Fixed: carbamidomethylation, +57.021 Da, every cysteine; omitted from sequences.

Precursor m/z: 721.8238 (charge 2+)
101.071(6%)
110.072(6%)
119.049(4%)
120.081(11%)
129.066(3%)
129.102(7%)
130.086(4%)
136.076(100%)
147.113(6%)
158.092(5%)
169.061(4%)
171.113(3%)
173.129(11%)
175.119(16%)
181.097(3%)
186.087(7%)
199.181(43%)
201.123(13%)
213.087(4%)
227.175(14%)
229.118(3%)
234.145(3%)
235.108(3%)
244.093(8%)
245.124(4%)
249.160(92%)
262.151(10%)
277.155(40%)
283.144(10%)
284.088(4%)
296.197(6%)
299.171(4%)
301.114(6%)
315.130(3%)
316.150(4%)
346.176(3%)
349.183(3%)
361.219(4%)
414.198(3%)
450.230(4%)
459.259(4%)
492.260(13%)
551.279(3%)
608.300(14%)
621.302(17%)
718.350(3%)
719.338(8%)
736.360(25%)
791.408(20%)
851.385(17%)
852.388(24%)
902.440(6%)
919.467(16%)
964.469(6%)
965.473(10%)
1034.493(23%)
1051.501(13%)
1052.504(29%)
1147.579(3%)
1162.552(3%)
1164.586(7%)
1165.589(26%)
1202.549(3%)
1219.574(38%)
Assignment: YFPDWHEAYSK (low)
Assigned peaks: 110.072 [immonium H]; 120.081 [immonium F]; 129.102 [y(1)-H2O+]; 130.086 [y(1)-NH3+]; 136.076 [immonium Y]; 147.113 [y(1)+]; 234.145 [y(2)+]; 283.144 [a(2)+]; 450.230 [y(4)-H2O+]
Probably mixed in: YILSIDQGTTSSR/2 at m/z 720.87, with 175.119 [y(1)+]; 262.151 [y(2)+]; 277.155 [b(2)+]; 349.183 [y(3)+]; 551.279 [y(5)+]; 608.300 [y(6)+]; 736.360 [y(7)+]; 851.385 [y(8)+]; 964.469 [y(9)+]; 1051.501 [y(10)+]; 1164.586 [y(11)+]

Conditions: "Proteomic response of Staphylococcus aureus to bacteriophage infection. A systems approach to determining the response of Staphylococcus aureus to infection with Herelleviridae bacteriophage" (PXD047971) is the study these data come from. The specimen is from Staphylococcus aureus. Conditions of this sample: strain: SA191REV (sequence type 239); material: cells; medium: LB. Digestion enzyme: trypsin. The instrument was Q Exactive HF.